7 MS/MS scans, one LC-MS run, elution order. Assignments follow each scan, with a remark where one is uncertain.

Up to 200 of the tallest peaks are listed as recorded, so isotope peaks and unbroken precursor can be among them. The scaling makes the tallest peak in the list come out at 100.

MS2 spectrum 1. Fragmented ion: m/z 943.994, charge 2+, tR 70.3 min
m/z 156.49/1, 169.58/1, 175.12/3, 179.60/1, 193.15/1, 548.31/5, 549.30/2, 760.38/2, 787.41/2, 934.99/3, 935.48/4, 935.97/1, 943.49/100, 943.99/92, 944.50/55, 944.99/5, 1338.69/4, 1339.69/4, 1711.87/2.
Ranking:
1. IAEFLGNPGARPDVHHR at M+1 (60%)
What each peak is:
y1: 175.12
y4: 548.31
y6: 760.38
b13: 1338.69
b16: 1711.87
precursor-NH3++: 934.99
precursor++: 943.49
precursor-NH3++ iso1: 935.48
precursor++ iso1: 943.99
precursor++ iso2: 944.50
precursor++ iso3: 944.99
b13 iso1: 1339.69

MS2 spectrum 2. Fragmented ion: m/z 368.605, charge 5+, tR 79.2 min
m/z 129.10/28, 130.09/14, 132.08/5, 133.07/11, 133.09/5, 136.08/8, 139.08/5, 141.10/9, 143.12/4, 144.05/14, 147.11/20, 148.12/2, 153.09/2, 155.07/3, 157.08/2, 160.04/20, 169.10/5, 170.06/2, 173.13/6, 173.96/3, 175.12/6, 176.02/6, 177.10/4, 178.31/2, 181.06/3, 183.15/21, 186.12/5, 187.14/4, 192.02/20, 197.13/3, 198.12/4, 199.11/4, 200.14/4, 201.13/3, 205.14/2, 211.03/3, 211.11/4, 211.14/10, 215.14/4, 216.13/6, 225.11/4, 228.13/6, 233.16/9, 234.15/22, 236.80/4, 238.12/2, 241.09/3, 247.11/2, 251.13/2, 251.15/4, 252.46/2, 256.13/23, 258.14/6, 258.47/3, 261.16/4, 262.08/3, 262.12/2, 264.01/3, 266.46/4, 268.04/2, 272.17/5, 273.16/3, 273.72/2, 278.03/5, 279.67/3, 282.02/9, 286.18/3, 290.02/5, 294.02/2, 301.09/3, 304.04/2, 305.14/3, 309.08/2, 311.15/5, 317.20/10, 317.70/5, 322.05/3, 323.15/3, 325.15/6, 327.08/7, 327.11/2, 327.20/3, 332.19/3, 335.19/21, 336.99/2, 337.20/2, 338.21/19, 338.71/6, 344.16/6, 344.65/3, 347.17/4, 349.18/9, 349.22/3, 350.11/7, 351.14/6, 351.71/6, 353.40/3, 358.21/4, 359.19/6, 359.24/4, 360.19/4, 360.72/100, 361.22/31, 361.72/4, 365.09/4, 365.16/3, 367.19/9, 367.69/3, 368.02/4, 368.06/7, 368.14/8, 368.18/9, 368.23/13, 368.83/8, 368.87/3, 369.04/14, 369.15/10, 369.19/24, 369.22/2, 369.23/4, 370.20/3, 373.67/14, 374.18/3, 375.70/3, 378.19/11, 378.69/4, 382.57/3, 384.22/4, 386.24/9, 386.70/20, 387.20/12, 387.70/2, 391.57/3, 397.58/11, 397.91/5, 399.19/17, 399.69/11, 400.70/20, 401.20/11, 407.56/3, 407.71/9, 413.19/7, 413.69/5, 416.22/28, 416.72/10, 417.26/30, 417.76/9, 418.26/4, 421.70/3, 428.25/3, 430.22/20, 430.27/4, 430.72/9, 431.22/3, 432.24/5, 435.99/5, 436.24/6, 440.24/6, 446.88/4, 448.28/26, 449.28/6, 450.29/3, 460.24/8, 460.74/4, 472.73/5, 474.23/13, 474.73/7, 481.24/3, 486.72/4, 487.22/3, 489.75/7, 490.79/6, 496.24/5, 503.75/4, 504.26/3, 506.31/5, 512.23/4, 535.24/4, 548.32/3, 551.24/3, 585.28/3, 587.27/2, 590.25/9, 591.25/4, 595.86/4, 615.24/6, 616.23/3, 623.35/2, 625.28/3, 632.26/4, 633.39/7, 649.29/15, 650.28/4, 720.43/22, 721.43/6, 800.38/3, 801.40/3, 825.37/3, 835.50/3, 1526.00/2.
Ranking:
1. NM(ox)HLHPLFLSK(cam)ITSK (85%)
What each peak is:
y1: 147.11
y2: 234.15
y3: 335.19
y4: 448.28
y5: 633.39
y5++: 317.20
y6: 720.43
y6++: 360.72
y7++: 417.26
y8++: 490.79
y10++: 595.86
y10+++: 397.58
b2: 262.08
b4: 512.23
b5: 649.29
b5++: 325.15
b6++: 373.67
b7++: 430.22
b8++: 503.75
y1-H2O: 129.10
y1-NH3: 130.09
y2-H2O: 216.13
y4-H2O: 430.27
y6-H2O++: 351.71
b5-NH3: 632.26
b6-NH3++: 365.16
b7-NH3++: 421.70
internal PLF: 358.21
internal LSK(cam): 386.24
y1 iso1: 148.12
y5++ iso1: 317.70
y6++ iso1: 361.22
y6++ iso2: 361.72
b6++ iso1: 374.18
y10+++ iso1: 397.91
y7++ iso1: 417.76
y7++ iso2: 418.26
b7++ iso1: 430.72
b7++ iso2: 431.22
y4 iso1: 449.28
b8++ iso1: 504.26
y6 iso1: 721.43

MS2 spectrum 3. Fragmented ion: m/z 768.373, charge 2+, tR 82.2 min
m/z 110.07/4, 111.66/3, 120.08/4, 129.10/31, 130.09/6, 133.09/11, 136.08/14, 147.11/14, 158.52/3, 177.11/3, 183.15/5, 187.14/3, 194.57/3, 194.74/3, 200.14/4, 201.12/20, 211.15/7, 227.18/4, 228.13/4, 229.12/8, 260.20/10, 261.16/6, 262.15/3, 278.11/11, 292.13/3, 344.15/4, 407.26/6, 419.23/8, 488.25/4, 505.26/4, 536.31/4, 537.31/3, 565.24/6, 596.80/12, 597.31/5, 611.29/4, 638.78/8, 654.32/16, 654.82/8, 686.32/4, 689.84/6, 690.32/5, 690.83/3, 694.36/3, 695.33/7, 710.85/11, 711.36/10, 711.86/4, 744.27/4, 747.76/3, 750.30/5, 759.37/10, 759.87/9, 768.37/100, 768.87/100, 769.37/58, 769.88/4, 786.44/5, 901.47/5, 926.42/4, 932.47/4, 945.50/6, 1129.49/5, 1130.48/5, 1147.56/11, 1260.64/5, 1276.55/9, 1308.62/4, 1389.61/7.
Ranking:
1. DLDM(diox)KDHLEFLK (90%)
What each peak is:
y1: 147.11
y2: 260.20
y3: 407.26
y4: 536.31
y6: 786.44
y7: 901.47
y9++: 596.80
y10++: 654.32
y11++: 710.85
b2: 229.12
b3: 344.15
b6: 750.30
b9: 1129.49
b9++: 565.24
b10: 1276.55
b10++: 638.78
b11: 1389.61
b11++: 695.33
y1-H2O: 129.10
y1-NH3: 130.09
b11-H2O++: 686.32
a2: 201.12
precursor-H2O++: 759.37
precursor++: 768.37
internal M(diox)K: 292.13
H immonium: 110.07
F immonium: 120.08
y9++ iso1: 597.31
y10++ iso1: 654.82
y11++ iso1: 711.36
y11++ iso2: 711.86
precursor-H2O++ iso1: 759.87
precursor++ iso1: 768.87
precursor++ iso2: 769.37
precursor++ iso3: 769.88
b9 iso1: 1130.48

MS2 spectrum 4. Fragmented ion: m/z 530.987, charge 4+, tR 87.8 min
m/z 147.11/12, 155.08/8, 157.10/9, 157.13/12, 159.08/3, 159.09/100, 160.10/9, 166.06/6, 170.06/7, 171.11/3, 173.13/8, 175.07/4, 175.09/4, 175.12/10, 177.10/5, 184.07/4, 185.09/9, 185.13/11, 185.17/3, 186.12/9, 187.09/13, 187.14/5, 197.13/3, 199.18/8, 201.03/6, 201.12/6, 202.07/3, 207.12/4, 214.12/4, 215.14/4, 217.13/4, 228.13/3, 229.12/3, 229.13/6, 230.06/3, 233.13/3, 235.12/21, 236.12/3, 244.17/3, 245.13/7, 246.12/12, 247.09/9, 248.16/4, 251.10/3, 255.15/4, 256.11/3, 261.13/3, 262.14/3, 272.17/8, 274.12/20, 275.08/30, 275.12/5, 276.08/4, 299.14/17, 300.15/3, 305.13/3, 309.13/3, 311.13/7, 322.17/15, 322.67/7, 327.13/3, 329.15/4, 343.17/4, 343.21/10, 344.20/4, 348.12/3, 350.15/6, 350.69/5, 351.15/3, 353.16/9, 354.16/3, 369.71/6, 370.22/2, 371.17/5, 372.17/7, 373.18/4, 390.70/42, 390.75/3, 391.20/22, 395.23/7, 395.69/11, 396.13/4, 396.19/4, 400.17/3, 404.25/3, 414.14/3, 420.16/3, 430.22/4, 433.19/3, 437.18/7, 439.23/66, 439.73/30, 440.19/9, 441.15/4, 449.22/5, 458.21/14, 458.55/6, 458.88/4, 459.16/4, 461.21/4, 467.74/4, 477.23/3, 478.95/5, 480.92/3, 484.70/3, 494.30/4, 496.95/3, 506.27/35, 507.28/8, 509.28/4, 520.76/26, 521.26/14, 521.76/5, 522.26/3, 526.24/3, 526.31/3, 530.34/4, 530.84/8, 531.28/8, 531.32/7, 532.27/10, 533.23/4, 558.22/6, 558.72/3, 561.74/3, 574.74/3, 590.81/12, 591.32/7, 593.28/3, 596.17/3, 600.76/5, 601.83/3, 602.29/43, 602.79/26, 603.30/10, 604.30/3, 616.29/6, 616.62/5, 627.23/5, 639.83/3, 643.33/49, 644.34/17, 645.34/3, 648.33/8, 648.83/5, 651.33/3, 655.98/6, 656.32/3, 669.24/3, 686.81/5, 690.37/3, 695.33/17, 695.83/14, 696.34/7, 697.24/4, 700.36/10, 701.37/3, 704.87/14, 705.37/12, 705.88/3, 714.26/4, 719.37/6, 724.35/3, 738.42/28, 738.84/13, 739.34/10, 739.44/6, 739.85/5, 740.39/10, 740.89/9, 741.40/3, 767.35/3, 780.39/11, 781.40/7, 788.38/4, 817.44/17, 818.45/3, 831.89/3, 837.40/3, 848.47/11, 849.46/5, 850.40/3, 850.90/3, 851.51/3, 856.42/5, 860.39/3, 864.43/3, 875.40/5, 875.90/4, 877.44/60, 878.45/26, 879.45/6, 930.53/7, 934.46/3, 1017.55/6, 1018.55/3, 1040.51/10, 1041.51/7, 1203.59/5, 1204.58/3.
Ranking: none found

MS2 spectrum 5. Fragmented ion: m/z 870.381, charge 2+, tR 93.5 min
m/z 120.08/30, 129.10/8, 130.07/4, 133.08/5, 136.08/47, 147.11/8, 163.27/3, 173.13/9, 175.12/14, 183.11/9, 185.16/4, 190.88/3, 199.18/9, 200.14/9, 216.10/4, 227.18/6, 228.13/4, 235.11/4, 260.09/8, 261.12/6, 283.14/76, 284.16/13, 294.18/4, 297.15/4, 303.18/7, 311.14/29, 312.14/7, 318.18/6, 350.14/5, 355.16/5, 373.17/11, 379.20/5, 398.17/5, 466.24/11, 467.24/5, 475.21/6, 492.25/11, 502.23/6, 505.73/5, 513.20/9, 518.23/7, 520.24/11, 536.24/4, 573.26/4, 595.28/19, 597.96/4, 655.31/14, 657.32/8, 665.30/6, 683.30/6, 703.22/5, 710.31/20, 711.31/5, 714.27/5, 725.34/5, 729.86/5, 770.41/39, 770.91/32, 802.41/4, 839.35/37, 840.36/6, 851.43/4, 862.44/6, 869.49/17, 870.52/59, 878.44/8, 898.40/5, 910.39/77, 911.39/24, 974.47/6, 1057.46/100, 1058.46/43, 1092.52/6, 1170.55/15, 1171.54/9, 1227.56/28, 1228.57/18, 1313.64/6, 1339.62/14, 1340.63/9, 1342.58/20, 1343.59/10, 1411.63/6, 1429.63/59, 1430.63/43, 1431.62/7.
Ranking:
1. YFSDGLFAEDEYQR (99%)
What each peak is:
y1: 175.12
y2: 303.18
y3: 466.24
y4: 595.28
y5: 710.31
y6: 839.35
y7: 910.39
y8: 1057.46
y9: 1170.55
y10: 1227.56
y11: 1342.58
y12: 1429.63
b2: 311.14
b3: 398.17
b4: 513.20
b6: 683.30
b6-H2O: 665.30
a2: 283.14
a6: 655.31
internal FS: 235.11
internal SDG: 260.09
internal GLF: 318.18
internal FSD: 350.14
internal SDGL: 373.17
F immonium: 120.08
Y immonium: 136.08
b2 iso1: 312.14
y3 iso1: 467.24
y6 iso1: 840.36
y7 iso1: 911.39
y8 iso1: 1058.46
y9 iso1: 1171.54
y10 iso1: 1228.57
y11 iso1: 1343.59
y12 iso1: 1430.63
y12 iso2: 1431.62

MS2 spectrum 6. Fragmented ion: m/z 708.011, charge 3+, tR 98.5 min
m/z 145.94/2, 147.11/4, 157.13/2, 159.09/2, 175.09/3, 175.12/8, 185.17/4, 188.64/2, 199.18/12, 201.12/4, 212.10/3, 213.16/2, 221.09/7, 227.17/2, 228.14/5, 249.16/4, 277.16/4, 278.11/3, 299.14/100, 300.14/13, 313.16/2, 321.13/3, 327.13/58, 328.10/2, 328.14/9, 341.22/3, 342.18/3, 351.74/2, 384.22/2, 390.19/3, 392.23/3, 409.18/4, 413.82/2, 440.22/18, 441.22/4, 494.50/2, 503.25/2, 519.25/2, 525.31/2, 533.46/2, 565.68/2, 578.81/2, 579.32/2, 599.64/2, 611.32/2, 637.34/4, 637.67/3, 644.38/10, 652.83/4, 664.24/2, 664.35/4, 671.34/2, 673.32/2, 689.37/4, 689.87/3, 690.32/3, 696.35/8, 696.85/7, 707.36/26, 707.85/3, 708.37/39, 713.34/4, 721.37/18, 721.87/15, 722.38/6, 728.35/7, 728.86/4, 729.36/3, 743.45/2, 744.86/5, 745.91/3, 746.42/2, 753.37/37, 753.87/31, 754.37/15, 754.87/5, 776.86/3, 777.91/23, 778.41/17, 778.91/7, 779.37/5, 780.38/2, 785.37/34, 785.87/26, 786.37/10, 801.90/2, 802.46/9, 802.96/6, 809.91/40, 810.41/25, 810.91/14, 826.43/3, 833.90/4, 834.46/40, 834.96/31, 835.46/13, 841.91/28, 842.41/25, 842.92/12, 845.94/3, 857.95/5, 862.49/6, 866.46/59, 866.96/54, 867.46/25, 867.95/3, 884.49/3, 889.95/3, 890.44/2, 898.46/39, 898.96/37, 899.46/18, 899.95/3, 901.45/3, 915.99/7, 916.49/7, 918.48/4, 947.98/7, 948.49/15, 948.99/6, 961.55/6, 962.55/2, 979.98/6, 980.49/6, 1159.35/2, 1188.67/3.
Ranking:
1. YYLINSM(diox)MRPLSM(ox)WLR (25%)
2. YYLINSMM(diox)RPLSM(ox)WLR (15%)
Localization is not certain.
What each peak is under the best match:
y1: 175.12
y7: 918.48
y11++: 728.35
y12++: 785.37
y13++: 841.91
y14++: 898.46
y15++: 979.98
b2: 327.13
b3: 440.22
y7-NH3: 901.45
y11-CH4SO++: 696.35
y12-CH4SO++: 753.37
y12-NH3++: 776.86
y13-CH4SO++: 809.91
y14-CH4SO++: 866.46
y14-NH3++: 889.95
y15-CH4SO++: 947.98
a2: 299.14
internal LI-CO: 199.18
internal LS: 201.12
internal LI: 227.17
internal IN: 228.14
internal YL-CO: 249.16
internal YL: 277.16
internal LIN: 341.22
W immonium: 159.09
a2 iso1: 300.14
b2 iso1: 328.14
b3 iso1: 441.22
y11-CH4SO++ iso1: 696.85
y11++ iso1: 728.86
y11++ iso2: 729.36
y12-CH4SO++ iso1: 753.87
y12-CH4SO++ iso2: 754.37
y12-CH4SO++ iso3: 754.87
y12++ iso1: 785.87
y12++ iso2: 786.37
y13-CH4SO++ iso1: 810.41
y13++ iso1: 842.41
y13++ iso2: 842.92
y14-CH4SO++ iso1: 866.96
y14-CH4SO++ iso2: 867.46
y14++ iso1: 898.96
y14++ iso2: 899.46
y14++ iso3: 899.95
y15-CH4SO++ iso1: 948.49
y15-CH4SO++ iso2: 948.99
y15++ iso1: 980.49

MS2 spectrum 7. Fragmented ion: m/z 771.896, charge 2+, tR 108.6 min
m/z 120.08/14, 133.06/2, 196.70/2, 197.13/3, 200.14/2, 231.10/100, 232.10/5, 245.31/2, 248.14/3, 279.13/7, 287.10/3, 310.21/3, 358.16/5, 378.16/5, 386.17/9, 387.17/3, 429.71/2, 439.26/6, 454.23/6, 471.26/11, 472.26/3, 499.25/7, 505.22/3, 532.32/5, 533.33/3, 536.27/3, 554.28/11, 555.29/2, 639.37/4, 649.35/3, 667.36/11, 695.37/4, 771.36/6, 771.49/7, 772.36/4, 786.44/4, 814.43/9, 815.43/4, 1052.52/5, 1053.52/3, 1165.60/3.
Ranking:
1. VGNDIPVLEDLFPD (80%)
What each peak is:
y2: 231.10
y3: 378.16
b4: 386.17
b5: 499.25
b7: 695.37
b10: 1052.52
b11: 1165.60
internal PV: 197.13
internal GND: 287.10
internal IPV: 310.21
internal LED: 358.16
internal EDLF: 505.22
internal PVLED: 554.28
internal PVLEDL: 667.36
F immonium: 120.08
y2 iso1: 232.10
b4 iso1: 387.17
b10 iso1: 1053.52

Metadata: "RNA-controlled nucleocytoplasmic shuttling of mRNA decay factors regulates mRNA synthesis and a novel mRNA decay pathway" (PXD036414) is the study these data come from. This one is from Saccharomyces cerevisiae. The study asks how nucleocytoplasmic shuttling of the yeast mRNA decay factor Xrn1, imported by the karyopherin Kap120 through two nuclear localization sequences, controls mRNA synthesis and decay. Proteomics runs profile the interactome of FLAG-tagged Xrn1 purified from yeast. Recorded for this sample: treatment: anti-FLAG pull-down (bait Xrn1-FLAG); extract: SDS-PAGE in-gel tryptic digest. The proteins underwent trypsin digestion. These are HCD spectra acquired on Q Exactive.